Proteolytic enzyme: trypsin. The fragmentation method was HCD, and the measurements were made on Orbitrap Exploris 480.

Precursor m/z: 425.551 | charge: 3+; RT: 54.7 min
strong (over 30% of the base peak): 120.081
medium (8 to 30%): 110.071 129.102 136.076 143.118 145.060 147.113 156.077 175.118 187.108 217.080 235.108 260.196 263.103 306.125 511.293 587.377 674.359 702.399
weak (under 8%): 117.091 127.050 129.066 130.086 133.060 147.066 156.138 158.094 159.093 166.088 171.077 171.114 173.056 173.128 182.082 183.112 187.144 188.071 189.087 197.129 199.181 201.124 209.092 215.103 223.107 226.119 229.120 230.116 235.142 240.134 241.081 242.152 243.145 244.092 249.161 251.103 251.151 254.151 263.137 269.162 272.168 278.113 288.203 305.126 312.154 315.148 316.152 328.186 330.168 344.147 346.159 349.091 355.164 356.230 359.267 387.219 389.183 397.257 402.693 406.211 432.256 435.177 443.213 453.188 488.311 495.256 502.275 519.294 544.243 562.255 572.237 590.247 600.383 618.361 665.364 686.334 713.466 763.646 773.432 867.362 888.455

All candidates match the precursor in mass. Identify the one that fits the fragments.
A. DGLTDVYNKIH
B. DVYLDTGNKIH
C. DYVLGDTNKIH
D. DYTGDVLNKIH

Best fit: A
The b and y ion matches total 10 for A, 5 for B, 4 for C and 4 for D.

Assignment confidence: 99%
Fragment matches: [(156.077, "y1"), (269.162, "y2"), (397.257, "y3"), (511.293, "y4"), (674.359, "y5"), (773.432, "y6"), (387.219, "y6^2"), (888.455, "y7"), (495.256, "y8^2"), (173.056, "b2"), (251.151, "y2-H2O"), (145.060, "a2"), (312.154, "int LTD-H2O"), (316.152, "int TDV"), (330.168, "int LTD"), (356.230, "int NKI"), (406.211, "int YNK"), (519.294, "int YNKI"), (110.071, "imm. H"), (136.076, "imm. Y")]